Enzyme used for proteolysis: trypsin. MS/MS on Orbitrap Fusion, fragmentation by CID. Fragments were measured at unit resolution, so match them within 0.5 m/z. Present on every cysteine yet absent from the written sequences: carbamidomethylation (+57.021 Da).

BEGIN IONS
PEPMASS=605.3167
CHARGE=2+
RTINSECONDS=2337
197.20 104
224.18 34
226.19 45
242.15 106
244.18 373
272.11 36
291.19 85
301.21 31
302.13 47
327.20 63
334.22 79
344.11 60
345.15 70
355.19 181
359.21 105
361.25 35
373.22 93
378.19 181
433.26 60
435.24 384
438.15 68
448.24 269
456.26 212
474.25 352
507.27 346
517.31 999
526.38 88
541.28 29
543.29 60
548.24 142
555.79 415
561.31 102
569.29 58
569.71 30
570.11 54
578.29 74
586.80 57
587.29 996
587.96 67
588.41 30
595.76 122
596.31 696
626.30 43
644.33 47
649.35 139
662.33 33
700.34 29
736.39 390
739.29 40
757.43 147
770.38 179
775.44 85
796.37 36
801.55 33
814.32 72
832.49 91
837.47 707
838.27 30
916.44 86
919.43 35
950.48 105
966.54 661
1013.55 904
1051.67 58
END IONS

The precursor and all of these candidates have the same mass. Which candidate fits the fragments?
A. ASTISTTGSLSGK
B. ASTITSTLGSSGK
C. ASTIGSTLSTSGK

The answer is B.

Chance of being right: 0.99
Peaks accounted for: y3 (291.19) | y4 (378.19) | y5 (435.24) | y6 (548.24) | y7 (649.35) | y8 (736.39) | y9 (837.47) | y10 (950.48) | y11 (1051.67) | y11++ (526.38) | b4 (373.22) | b5 (474.25) | b6 (561.31) | b7 (662.33) | b8 (775.44) | b9 (832.49) | b10 (919.43) | y4-NH3 (361.25) | b3-H2O (242.15) | b4-H2O (355.19) | b5-H2O (456.26) | b6-H2O (543.29) | b7-H2O (644.33) | b8-H2O (757.43) | a4 (345.15) | precursor-H2O++ (596.31) | y9 isotope (838.27)